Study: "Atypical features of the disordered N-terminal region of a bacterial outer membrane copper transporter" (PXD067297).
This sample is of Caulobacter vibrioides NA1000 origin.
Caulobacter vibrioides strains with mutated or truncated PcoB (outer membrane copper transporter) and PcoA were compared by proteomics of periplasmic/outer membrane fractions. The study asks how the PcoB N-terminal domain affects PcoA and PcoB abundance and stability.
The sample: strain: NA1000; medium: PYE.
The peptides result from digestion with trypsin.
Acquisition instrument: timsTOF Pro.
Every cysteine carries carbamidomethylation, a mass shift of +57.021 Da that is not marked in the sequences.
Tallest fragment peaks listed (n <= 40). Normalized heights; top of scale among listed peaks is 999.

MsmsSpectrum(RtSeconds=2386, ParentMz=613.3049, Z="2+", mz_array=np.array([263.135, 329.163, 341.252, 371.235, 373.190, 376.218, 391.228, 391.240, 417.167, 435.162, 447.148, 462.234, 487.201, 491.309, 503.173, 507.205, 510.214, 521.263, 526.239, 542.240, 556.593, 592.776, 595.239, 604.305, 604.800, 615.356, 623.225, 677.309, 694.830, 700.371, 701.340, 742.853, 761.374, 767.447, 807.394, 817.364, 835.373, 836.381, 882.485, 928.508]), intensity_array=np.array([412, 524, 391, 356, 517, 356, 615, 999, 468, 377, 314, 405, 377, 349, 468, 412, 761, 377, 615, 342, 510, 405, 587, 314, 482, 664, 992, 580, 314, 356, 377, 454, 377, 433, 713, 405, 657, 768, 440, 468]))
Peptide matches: not identified
Measured neutral mass: 1224.595 Da